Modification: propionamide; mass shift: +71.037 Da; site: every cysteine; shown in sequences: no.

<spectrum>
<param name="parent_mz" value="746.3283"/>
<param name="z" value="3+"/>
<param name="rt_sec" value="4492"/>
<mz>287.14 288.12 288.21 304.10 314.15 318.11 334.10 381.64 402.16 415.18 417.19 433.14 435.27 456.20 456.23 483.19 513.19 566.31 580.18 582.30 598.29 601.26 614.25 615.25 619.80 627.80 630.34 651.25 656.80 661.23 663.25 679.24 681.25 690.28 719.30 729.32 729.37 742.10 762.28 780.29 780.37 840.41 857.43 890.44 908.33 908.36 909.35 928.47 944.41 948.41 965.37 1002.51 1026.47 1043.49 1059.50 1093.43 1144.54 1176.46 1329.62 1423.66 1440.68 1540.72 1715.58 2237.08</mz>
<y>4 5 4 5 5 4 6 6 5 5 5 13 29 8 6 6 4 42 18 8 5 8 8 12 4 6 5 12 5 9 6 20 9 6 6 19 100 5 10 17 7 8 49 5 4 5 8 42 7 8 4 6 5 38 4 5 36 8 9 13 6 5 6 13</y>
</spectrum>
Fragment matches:
y2	288.21
y3	435.27
y4	566.31
y5	729.37
y6	857.43
y7	928.47
y8	1043.49
y9	1144.54
y11	1329.62
b3	304.10
b4	433.14
b5	580.18
b6	679.24
b7	780.29
b8	908.36
b9	965.37
b10	1093.43
y6-NH3	840.41
y7-NH3++	456.23
y8-NH3	1026.47
y10-H2O++	627.80
y11-NH3++	656.80
y13-H2O	1540.72
b6-CH4SO	615.25
b6-H2O	661.23
b7-H2O	762.28
b11-H2O	1176.46
a6	651.25
int. TQG	287.14
int. QGQ	314.15
int. GEM[Oxidation]	334.10
int. GQTD	402.16
Leading candidate: DMGEM[Oxidation]VTQGQTDAQYMFLR
Match probability: 99%
Monoisotopic mass: 2235.9599 Da; Mass error: +1.4 ppm; Measured neutral mass: 2235.963 Da; Order not shown by the fragments: D1-G3, L18-R19

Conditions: Sample species: Homo sapiens. enzyme=trypsin. These spectra were measured on timsTOF Pro.